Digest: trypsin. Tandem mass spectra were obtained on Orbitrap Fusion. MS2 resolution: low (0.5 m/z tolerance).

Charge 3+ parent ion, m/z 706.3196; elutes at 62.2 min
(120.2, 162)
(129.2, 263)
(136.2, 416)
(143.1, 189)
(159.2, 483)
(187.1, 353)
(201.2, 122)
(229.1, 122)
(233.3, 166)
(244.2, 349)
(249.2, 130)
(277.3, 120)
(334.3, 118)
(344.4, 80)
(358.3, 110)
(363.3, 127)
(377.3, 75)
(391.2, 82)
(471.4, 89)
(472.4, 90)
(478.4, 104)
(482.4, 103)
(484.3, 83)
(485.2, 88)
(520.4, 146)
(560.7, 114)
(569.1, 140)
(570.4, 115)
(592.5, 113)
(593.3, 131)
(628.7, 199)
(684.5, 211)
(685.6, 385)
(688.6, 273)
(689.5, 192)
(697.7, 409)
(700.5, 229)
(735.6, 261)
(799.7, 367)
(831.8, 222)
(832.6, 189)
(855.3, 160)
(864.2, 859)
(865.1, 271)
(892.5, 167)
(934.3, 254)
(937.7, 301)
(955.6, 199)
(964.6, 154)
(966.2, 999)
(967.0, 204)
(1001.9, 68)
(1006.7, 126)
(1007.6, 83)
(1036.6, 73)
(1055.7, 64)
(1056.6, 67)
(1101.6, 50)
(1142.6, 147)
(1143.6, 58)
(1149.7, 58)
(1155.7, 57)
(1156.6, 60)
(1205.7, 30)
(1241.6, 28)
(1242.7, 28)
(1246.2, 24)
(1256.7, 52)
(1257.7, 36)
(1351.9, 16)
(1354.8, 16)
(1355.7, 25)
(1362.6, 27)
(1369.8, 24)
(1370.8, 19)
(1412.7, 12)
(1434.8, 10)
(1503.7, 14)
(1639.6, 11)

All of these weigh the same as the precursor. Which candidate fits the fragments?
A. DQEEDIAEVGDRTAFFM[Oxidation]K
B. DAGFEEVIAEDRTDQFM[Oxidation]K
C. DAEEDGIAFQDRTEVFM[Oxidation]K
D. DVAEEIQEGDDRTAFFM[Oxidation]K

Final answer: B, DAGFEEVIAEDRTDQFM[Oxidation]K. Match counts for b and y ions: 3 for A, 18 for B, 3 for C and 1 for D.

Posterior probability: 0.99
What each peak is: 120.2 (Imm-F); 129.2 (y1-H2O); 159.2 (a2); 187.1 (b2); 244.2 (b3); 277.3 (y2-NH3); 363.3 (a4); 391.2 (b4); 471.4 (y7++); 520.4 (b5); 569.1 (y4); 593.3 (y9++); 628.7 (y10++); 684.5 (y5); 685.6 (y11++); 700.5 (prec-H2O+++); 799.7 (y13++); 864.2 (y14++); 937.7 (y15++); 966.2 (y16++); 1001.9 (y17++); 1056.6 (y8); 1256.7 (y10); 1257.7 (y10 isotope); 1369.8 (y11); 1370.8 (y11 isotope)